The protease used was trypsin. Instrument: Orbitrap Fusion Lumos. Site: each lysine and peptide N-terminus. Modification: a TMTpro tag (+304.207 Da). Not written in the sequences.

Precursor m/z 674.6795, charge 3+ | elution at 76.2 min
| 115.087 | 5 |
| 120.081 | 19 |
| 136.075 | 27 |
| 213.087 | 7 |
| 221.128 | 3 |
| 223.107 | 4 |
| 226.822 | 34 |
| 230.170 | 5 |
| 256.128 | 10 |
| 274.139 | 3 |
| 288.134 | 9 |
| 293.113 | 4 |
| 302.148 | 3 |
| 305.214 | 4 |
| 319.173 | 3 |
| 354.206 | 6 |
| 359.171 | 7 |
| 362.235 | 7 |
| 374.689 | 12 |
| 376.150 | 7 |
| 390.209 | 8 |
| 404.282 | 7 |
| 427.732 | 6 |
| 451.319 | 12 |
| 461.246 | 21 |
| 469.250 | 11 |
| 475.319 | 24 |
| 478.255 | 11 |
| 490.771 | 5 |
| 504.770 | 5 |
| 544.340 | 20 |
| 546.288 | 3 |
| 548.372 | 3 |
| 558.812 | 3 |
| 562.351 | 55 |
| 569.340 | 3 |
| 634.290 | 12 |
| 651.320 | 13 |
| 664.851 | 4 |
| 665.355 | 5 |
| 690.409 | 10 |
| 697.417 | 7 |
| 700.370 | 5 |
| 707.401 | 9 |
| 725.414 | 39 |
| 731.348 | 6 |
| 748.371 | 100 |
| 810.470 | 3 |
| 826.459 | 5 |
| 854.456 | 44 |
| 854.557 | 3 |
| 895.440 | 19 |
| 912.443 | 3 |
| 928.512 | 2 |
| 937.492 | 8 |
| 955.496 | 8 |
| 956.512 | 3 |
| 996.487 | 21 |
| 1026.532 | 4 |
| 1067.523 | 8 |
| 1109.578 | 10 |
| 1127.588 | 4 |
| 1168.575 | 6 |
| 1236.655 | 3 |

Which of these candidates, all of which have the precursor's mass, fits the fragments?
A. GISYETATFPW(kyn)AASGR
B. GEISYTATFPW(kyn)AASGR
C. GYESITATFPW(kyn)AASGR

GISYETATFPW(kyn)AASGR, option A. b and y ions with a match: 18 for A, 15 for B and 15 for C.

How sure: 0.90
Matched peaks:
120.08	imm(F)
136.08	imm(Y)
256.13	internal TAT-H2O
274.14	internal TAT
288.13	internal PW(kyn)
293.11	internal YE
302.15	y3-NH3
305.21	tag ion
319.17	y3
359.17	internal PW(kyn)A
362.24	b1
374.69	y7++
390.21	y4
461.25	y5
475.32	b2
544.34	b3-H2O
562.35	b3
634.29	y6-NH3
651.32	y6
697.42	a4
707.40	b4-H2O
725.41	b4
731.35	y7-NH3
748.37	y7
826.46	a5
854.46	b5
895.44	y8
937.49	b6-H2O
955.50	b6
996.49	y9
1026.53	b7
1067.52	y10
1109.58	b8-H2O
1127.59	b8
1168.58	y11